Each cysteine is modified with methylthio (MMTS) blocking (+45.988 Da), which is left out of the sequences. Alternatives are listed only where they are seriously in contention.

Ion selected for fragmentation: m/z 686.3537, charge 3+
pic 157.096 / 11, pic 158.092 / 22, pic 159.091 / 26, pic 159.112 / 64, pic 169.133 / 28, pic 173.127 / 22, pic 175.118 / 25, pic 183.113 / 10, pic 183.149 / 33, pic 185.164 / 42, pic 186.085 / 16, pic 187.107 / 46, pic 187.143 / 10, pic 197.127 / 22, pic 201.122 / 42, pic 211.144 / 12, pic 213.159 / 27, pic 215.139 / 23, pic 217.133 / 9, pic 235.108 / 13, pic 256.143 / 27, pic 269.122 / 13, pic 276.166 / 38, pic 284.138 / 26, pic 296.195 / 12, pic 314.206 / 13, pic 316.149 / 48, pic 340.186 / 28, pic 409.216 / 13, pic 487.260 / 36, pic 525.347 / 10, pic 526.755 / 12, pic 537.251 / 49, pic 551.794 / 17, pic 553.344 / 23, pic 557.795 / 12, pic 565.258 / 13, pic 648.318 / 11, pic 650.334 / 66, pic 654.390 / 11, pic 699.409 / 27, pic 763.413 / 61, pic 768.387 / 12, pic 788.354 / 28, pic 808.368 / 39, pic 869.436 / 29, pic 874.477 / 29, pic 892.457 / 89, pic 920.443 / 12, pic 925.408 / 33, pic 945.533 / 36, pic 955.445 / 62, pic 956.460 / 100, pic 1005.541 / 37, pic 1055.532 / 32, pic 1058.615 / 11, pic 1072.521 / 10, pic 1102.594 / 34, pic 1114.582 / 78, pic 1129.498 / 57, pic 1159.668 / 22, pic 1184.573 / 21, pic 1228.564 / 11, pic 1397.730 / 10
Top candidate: KKSDAYDFPLEIISESSK 0.90
Modified residues: none | Monoisotopic mass: 2056.0365 Da | Mass error: +1.4 ppm | Cleavages seen: 7 of 17 | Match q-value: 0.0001 | Species: Saccharomyces cerevisiae | Order taken from the database: K1-D7, S14-K18
Annotation: internal IIS-H2O = 296.195 | internal IIS = 314.206 | internal PLE = 340.186 | b9++ = 526.755 | y5+ = 537.251 | y10++ = 551.794 | y6+ = 650.334 | y7+ = 763.413 | b7+ = 808.368 | y8+ = 892.457 | b8+ = 955.445 | y17-NH3++ = 956.460 | y9+ = 1005.541 | y10+ = 1102.594

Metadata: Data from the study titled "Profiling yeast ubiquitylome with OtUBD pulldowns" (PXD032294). Organism: Saccharomyces cerevisiae. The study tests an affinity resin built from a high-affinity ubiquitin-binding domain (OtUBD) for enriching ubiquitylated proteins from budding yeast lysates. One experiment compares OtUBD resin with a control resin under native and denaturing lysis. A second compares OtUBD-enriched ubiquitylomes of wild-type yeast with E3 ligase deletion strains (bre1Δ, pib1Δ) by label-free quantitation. Recorded for this sample: material: whole cell lysate, affinity pulldown eluate; medium: YPD; time: mid-exponential phase. The peptides result from digestion with trypsin. The measurements were made on Q Exactive.